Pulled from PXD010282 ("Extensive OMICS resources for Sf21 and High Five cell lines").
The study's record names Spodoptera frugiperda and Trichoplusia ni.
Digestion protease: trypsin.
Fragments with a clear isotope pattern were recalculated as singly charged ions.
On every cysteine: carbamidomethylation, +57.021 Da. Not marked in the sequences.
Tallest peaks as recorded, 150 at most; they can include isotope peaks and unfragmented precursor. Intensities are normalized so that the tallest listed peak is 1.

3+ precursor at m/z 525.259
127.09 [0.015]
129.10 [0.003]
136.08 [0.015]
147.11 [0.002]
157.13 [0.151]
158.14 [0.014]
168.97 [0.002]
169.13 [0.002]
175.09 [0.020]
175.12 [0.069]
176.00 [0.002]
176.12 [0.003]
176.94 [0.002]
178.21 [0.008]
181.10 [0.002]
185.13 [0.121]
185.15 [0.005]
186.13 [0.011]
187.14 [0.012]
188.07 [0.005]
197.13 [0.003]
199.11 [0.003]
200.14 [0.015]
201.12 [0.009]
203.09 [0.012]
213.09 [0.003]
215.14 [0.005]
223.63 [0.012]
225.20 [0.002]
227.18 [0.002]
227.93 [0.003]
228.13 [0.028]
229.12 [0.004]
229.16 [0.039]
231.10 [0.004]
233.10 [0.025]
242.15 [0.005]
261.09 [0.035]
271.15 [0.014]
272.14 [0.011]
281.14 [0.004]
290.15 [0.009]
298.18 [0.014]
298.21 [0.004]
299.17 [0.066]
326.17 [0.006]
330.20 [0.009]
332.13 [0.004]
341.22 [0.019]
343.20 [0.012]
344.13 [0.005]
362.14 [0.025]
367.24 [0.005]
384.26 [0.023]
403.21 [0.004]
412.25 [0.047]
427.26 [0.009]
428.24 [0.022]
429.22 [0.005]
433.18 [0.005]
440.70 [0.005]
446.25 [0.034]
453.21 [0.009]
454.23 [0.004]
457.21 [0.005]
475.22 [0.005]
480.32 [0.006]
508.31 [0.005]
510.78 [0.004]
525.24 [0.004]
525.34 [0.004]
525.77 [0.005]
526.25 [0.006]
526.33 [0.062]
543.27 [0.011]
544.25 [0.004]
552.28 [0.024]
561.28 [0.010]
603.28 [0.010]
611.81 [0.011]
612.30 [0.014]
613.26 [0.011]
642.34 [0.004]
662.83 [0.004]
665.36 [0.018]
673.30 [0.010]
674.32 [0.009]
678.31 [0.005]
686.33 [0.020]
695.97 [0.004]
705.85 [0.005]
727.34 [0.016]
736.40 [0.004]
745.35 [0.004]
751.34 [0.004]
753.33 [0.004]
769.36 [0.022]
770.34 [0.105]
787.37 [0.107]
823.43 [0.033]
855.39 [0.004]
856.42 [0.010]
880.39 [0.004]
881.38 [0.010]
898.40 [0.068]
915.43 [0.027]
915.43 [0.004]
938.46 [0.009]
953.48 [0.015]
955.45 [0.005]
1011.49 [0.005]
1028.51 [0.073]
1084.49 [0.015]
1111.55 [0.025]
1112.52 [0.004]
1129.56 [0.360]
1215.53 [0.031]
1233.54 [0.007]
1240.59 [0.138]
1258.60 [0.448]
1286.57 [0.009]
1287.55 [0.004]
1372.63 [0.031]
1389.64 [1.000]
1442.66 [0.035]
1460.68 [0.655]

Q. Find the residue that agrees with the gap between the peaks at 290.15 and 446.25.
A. With a residue mass of 156.10, arginine (R) matches the gap of 156.10.

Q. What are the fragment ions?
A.
- 175.12: y1
- 290.15: y2
- 446.25: y3
- 223.63: y3^2+
- 561.28: y4
- 281.14: y4^2+
- 787.37: y6
- 915.43: y7
- 1028.51: y8
- 1129.56: y9
- 1258.60: y10
- 1389.64: y11
- 1460.68: y12
- 185.13: b2
- 272.14: y2-H2O
- 428.24: y3-H2O
- 429.22: y3-NH3
- 544.25: y4-NH3
- 673.30: y5-NH3
- 769.36: y6-H2O
- 770.34: y6-NH3
- 898.40: y7-NH3
- 1011.49: y8-NH3
- 1111.55: y9-H2O
- 1240.59: y10-H2O
- 1372.63: y11-NH3
- 686.33: y11-H2O^2+
- 1442.66: y12-H2O
- 157.13: a2
- 175.09: AM-CO internal
- 187.14: TL-CO internal
- 197.13: TL-H2O internal
- 203.09: AM internal
- 213.09: ET-H2O internal
- 215.14: TL internal
- 231.10: ET internal
- 233.10: ME-CO internal
- 242.15: LQ internal
- 261.09: ME internal
- 343.20: TLQ internal
- 344.13: MET-H2O internal
- 362.14: MET internal
- 433.18: AMET internal
- 475.22: METL internal
- 613.26: PEDRD internal
- 158.14: a2 isotope
- 176.12: y1 isotope
- 186.13: b2 isotope

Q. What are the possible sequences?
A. LAMETLQPEDRDR
Probability correct: 0.99
Alternatives: n/a